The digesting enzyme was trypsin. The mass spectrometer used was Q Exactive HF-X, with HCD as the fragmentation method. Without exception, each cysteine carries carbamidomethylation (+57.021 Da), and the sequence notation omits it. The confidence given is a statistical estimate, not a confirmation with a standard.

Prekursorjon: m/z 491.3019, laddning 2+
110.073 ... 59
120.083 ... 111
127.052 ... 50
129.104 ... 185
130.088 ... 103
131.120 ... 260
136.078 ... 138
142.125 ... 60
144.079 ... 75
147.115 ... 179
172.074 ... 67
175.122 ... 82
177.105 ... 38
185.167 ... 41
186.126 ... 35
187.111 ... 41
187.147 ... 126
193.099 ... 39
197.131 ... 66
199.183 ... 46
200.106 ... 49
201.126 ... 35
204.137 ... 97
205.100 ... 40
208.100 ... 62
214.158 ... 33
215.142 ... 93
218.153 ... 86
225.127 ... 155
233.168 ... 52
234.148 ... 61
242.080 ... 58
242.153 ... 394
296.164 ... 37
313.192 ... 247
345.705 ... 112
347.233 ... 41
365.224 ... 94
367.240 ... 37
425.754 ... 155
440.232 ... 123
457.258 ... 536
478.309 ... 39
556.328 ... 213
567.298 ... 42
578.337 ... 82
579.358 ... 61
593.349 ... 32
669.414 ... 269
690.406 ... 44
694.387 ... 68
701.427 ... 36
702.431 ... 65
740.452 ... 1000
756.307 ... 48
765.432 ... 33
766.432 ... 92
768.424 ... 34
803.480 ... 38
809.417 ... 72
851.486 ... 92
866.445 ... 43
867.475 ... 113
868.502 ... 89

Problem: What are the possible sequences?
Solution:
1. IQALVPNAR, confident

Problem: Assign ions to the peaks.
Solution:
175.12: y1 +R
457.26: y4 +PNA
556.33: y5 +V
669.41: y6 +L
740.45: y7 +A
242.15: b2 +IQ
313.19: b3 +A
440.23: y4-NH3
851.49: y8-NH3
225.13: b2-NH3
296.16: b3-NH3
214.16: a2
197.13: internal-VP
200.11: internal-QA

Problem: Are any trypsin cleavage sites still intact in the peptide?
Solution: None.

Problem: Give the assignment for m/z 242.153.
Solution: m/z 242.153, ion b2, the first 2 residues (IQ), charge 1+.

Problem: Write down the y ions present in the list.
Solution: y1, y4, y5, y6 and y7.